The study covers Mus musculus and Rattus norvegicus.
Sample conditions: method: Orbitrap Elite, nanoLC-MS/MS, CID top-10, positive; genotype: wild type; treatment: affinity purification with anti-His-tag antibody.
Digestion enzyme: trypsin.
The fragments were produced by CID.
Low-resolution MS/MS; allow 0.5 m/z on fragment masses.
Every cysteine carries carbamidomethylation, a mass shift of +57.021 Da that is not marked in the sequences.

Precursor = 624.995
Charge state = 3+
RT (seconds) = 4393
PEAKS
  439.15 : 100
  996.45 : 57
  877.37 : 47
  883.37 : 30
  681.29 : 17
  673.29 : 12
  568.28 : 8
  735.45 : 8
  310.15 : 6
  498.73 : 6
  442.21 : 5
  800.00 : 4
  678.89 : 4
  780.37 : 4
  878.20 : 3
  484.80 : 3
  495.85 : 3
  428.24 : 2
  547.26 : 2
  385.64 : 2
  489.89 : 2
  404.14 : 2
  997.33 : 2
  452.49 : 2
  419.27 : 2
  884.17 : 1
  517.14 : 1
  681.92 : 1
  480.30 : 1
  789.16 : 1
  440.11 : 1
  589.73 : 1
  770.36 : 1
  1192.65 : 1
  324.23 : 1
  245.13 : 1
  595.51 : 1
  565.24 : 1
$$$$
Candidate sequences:
* [Formyl]-MDELRPLIPVLEEYK: probable
Modified residues: formylation on the N-terminus | Calculated mass: 1871.9703 Da | Bonds covered: 12 of 14 | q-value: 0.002 | Neutral mass: 1871.963 Da | Stretches of unproven order: M1-D2, Y14-K15
Annotation:
* 310.15 = y(2)
* 385.64 = b(6)++
* 439.15 = y(3)
* 440.11 = y(3) isotope
* 442.21 = b(7)++
* 495.85 = y(8)++
* 498.73 = b(8)++
* 517.14 = b(4)
* 547.26 = b(9)++
* 568.28 = y(4)
* 673.29 = b(5)
* 678.89 = y(11)++
* 681.29 = y(5)
* 735.45 = y(12)++
* 780.37 = y(6)
* 800.00 = y(13)++
* 877.37 = y(7)
* 878.20 = y(7) isotope
* 883.37 = b(7)
* 884.17 = b(7) isotope
* 996.45 = b(8)
* 997.33 = b(8) isotope
* 1192.65 = b(10)